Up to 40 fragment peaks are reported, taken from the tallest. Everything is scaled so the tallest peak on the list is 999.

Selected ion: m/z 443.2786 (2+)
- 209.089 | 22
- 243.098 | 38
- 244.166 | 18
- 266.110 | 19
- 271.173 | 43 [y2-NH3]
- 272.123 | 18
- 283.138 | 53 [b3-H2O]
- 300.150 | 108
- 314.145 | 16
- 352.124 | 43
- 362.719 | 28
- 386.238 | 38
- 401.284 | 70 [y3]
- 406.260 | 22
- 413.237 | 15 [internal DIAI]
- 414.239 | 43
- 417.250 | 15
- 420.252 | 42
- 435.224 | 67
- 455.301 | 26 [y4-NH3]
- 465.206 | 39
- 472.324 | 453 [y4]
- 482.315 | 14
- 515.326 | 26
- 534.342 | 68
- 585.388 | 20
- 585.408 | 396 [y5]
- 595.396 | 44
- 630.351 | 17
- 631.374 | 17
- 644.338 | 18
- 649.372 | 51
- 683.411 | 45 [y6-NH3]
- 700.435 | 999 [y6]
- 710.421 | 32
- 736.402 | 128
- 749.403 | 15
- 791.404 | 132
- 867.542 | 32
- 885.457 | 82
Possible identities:
* GKDIAILR	very high, 99%
Modified residues: none | Elemental formula: C39H72N12O11 | Theoretical neutral mass: 884.5444 Da | Mass error: -1.9 ppm | Intensity explained: 62% | Backbone bonds with an ion: 4 of 7 | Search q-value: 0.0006 | Species: Caulobacter vibrioides

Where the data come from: Derived from Caulobacter vibrioides NA1000. Sample details: strain: NA1000; material: whole cells. Proteins were cut into peptides with trypsin. Instrument used: timsTOF Pro.